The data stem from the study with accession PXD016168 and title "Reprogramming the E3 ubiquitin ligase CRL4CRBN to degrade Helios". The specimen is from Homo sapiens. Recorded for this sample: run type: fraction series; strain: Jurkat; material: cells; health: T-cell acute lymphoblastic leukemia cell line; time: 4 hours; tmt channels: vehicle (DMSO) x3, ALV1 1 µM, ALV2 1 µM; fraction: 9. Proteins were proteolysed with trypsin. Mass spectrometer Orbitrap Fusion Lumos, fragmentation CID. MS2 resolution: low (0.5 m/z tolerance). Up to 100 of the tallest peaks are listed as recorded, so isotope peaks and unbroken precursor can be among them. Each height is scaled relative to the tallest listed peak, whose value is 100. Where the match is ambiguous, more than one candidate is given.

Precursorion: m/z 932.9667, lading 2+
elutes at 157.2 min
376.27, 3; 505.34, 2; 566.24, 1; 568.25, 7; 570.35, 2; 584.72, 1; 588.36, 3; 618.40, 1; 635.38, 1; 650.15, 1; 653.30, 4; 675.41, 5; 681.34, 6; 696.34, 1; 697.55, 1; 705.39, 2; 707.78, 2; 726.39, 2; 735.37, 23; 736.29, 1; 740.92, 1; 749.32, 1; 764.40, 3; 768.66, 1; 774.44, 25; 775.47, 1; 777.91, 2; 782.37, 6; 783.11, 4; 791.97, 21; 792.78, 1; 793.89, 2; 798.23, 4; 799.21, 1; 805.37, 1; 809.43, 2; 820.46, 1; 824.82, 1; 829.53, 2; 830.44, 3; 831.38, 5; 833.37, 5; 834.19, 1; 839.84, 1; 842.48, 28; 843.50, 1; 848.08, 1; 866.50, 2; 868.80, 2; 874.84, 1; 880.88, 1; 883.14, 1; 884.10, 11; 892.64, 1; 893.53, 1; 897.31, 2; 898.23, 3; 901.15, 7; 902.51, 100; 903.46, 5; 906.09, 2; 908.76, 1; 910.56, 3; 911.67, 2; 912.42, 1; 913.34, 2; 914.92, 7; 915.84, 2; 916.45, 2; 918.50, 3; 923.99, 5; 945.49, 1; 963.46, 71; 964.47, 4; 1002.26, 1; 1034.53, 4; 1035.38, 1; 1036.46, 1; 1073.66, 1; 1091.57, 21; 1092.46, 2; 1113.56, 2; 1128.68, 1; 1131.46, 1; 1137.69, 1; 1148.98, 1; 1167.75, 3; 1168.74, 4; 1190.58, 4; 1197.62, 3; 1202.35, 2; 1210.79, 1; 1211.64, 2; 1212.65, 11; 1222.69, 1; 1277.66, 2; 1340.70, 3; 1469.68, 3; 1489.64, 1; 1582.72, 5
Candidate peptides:
- (+229.16)-GDWSVGAPGGVQEITY, probability 0.99
Formula: C81[13C]4H126N19[15N]O27 | Error: -0.9 ppm | Protein: Far upstream element-binding protein 3 (FUBP3, Q96I24) | Protein's organism: Homo sapiens | Measured neutral mass: 1863.919 Da | Peptide ends: one end was not made by the enzyme
Assigned peaks:
588.36  b3
653.30  y5
675.41  b4
735.37  y6-NH3
736.29  y6-NH3 isotope
774.44  b5
775.47  b5 isotope
831.38  b6
866.50  y8
902.51  b7
903.46  b7 isotope
923.99  precursor-H2O++
963.46  y9
964.47  y9 isotope
1034.53  y10
1035.38  y10 isotope
1091.57  y11
1092.46  y11 isotope
1190.58  y12
1212.65  b11
1340.70  b12
1469.68  b13
1582.72  b14